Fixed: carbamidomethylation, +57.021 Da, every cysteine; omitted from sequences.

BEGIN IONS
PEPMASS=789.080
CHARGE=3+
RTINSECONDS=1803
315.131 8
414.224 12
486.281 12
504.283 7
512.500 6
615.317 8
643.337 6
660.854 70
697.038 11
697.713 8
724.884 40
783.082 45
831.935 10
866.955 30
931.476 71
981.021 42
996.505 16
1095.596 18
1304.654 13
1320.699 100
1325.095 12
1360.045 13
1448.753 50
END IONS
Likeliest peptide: EFKVEANVGAPQVNYRESISK
ID confidence: 0.90
Formula: C104H165N29O34 | Calculated mass: 2364.2074 Da | Explained intensity: 85% | Bond coverage: 8 of 20 | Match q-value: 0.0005 | Residues whose order the peaks leave open: E1-F2, A6-V8, G9-A10, P11-Q12, N14-K21
Fragment assignments: y11 at 1320.699, y17^2 at 931.476, y11^2 at 660.854, y13 at 1448.753, parent-H2O^3 at 783.082, y18^2 at 981.021, y13^2 at 724.884, y16^2 at 866.955, y9 at 1095.596, y8 at 996.505, y19^3 at 697.038, b5-H2O at 615.317, int EAN at 315.131, b4 at 504.283

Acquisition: The biological material was derived from Arabidopsis thaliana. Sample conditions: strain: Col-0; time: 2.5 weeks growth; medium: soil, 16 hour photoperiod. Digest: trypsin. Acquisition was done on Q Exactive.